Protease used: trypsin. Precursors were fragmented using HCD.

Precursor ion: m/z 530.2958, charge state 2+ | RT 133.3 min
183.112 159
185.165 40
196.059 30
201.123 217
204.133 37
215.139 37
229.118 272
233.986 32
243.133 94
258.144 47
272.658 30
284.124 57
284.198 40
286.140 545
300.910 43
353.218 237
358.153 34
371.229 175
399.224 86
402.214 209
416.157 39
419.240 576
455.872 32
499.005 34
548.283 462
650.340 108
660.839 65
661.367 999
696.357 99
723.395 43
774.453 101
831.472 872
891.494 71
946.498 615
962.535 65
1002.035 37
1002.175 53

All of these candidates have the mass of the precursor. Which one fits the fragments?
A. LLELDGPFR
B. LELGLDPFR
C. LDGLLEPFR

Candidate C. Series b and y, matched ions: 2 for A, 3 for B and 9 for C.

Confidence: confident, 99%
Ions assigned: 201.123 [a2]; 215.139 [int(LE-CO)]; 229.118 [b2]; 243.133 [int(LE)]; 258.144 [a3]; 284.198 [int(GLL)]; 286.140 [b3]; 371.229 [a4]; 399.224 [b4]; 402.214 [y3-NH3]; 419.240 [y3]; 548.283 [y4]; 661.367 [y5]; 774.453 [y6]; 831.472 [y7]; 946.498 [y8]